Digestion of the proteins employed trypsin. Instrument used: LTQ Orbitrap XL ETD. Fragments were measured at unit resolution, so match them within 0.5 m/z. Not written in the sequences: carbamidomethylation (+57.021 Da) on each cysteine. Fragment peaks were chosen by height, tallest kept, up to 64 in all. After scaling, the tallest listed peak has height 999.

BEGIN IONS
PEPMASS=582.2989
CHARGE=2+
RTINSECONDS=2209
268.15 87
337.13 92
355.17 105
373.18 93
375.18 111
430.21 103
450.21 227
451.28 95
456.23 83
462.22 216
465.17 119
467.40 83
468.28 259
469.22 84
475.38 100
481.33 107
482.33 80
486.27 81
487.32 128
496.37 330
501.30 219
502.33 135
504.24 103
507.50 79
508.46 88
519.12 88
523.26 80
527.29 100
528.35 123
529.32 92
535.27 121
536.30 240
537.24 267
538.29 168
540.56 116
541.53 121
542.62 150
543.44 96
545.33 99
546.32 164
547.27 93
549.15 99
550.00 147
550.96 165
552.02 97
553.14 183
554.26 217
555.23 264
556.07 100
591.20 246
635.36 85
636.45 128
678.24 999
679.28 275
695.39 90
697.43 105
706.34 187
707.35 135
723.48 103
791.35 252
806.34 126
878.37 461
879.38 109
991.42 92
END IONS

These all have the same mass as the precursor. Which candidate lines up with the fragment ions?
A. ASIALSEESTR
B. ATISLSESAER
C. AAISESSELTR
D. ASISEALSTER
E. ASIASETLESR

Which one? B, ATISLSESAER.

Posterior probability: 99%
What each peak is:
- 375.18: y3
- 462.22: y4
- 591.20: y5
- 678.24: y6
- 791.35: y7
- 878.37: y8
- 991.42: y9
- 496.37: y9^2+
- 373.18: b4
- 486.27: b5
- 268.15: b3-18
- 355.17: b4-18
- 468.28: b5-18
- 555.23: b6-18
- 469.22: b5-18 M+1
- 556.07: b6-18 M+1
- 679.28: y6 M+1
- 879.38: y8 M+1